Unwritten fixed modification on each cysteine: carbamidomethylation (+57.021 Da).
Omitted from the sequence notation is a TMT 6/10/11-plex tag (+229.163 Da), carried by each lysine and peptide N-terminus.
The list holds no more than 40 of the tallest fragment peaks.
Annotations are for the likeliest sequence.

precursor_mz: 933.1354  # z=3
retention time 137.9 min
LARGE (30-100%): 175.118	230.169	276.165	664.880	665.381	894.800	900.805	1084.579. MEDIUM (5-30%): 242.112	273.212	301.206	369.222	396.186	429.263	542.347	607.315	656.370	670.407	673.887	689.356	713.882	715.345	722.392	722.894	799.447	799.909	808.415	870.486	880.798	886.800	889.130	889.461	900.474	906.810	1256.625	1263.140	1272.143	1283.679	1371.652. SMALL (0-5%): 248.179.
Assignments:
m/z 175.118: y1 +R
m/z 276.165: y2 +T
m/z 689.356: y6
m/z 301.206: b1 +A
m/z 429.263: b2 +Q
m/z 542.347: b3 +L
m/z 670.407: b4 +Q
m/z 799.447: b5 +E
m/z 870.486: b6 +A
m/z 1084.579: b8 +VD
m/z 1256.625: b10 +GD
m/z 1371.652: b11 +D
m/z 664.880: y10-H3PO4²⁺
m/z 722.392: y11-H3PO4²⁺
m/z 808.415: y13-H3PO4²⁺
m/z 1263.140: b20-H3PO4²⁺
m/z 273.212: a1
m/z 900.474: p-H3PO4³⁺
m/z 230.169: intact tag
m/z 665.381: y10-H3PO4²⁺ M+1
m/z 722.894: y11-H3PO4²⁺ M+1
Proposed peptides:
1. AQLQEAVDGDDGS[Phospho]KRGVQETR (confident)
PTMs: phosphorylation on S13
Formula: C106[13C]8H192N33[15N]2O44P
Calculated mass: 2796.3809 Da
Explained intensity: 60%
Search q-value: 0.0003
Source protein: Uncharacterized protein (CHLRE_12g534050v5, A0A2K3D506)
Protein positions: 195-215
Neutral mass: 2796.384 Da
Residues the ladder does not order: V7-D8, G9-D10, G12-R15, G16-E19

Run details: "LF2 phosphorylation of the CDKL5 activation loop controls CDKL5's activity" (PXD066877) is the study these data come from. The sample is from Chlamydomonas reinhardtii. Flagella proteins separated by SDS-PAGE, in-gel trypsin digestion, TMT 6-plex labelling, high-pH reversed-phase fractionation (8 fractions) or Fe-NTA phosphopeptide enrichment; nanoLC C18 on Q Exactive Plus or Orbitrap Fusion. Experimental condition: method: TMT 6-plex, Q Exactive Plus. The enzyme used for digestion was trypsin. The peptide ions were fragmented by HCD.